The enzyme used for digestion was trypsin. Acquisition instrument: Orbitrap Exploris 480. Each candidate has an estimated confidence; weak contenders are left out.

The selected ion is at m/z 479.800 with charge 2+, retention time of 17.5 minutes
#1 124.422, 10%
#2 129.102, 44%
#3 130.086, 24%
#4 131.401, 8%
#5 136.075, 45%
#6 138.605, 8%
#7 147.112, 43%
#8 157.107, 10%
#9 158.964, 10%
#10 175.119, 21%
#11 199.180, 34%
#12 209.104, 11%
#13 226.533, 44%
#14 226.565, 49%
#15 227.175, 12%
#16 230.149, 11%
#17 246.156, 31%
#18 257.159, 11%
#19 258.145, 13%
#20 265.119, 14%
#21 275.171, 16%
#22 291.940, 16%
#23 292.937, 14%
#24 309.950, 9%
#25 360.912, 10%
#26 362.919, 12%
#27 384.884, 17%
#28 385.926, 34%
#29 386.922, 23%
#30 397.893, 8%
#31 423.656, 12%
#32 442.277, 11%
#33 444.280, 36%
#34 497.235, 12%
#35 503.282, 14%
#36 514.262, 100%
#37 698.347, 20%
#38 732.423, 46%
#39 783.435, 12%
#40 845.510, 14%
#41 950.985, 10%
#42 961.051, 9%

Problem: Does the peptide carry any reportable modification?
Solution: Modifications to report: none.

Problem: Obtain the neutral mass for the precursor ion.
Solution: 957.585 Da, obtained as 2 × (m/z − 1.00728).

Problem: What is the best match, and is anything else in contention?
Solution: ILTKLDQK [high]

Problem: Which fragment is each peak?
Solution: y1-H2O = 129.102, y1-NH3 = 130.086, y1 = 147.112, a2 = 199.180, b2 = 227.175, y2-H2O = 257.159, y2-NH3 = 258.145, y2 = 275.171, y4 = 503.282, y6 = 732.423, y7 = 845.510

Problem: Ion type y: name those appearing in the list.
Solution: y1, y2, y4, y6 and y7.

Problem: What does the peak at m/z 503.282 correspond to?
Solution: At m/z 503.282: y4, corresponding to the last 4 residues (LDQK), charge 1+.

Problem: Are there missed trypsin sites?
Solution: 1, located after K4.

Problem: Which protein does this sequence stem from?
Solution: Linoleate diol synthase (FOMPIDRAFT_99109, S8FQU7, Fomitopsis schrenkii), residues 624 to 631.